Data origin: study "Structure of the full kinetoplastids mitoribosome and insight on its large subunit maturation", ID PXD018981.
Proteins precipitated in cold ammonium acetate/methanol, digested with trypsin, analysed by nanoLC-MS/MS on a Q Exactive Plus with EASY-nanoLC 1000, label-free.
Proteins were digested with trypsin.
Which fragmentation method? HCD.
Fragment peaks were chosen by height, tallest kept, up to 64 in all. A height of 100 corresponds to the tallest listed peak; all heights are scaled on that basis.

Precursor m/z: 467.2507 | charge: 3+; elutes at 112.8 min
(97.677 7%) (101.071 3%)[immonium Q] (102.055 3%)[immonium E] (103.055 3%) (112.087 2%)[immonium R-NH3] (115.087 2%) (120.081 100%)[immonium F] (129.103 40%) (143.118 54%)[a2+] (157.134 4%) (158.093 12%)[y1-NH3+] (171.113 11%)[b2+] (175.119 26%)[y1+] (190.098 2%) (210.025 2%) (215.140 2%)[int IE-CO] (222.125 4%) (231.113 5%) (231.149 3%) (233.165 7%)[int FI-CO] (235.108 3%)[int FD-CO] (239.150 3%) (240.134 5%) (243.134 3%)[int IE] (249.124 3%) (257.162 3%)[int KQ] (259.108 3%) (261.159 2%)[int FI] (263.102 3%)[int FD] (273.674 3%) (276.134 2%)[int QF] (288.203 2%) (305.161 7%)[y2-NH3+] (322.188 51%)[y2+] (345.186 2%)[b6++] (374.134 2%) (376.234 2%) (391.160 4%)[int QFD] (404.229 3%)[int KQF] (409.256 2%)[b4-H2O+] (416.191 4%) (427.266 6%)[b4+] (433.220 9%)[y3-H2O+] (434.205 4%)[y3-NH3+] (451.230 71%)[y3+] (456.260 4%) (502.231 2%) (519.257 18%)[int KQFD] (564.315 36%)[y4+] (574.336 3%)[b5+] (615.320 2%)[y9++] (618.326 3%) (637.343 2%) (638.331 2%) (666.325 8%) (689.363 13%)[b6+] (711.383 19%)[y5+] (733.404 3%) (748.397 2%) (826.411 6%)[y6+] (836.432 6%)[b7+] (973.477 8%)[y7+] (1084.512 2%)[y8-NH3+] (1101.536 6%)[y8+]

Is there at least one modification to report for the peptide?
Modifications to report: none.

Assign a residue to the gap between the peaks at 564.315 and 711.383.
Gap 147.068: phenylalanine (F), residue mass 147.068.

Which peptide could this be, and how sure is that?
AVKQFDFIEFR, probability 99%

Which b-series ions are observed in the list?
b2, b4, b5, b6 and b7.

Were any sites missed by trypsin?
1, namely after K3.

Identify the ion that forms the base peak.
At m/z 120.081 the ion is immonium F, which denotes the immonium ion of phenylalanine.

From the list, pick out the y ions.
y1, y2, y3, y4, y5, y6, y7, y8 and y9.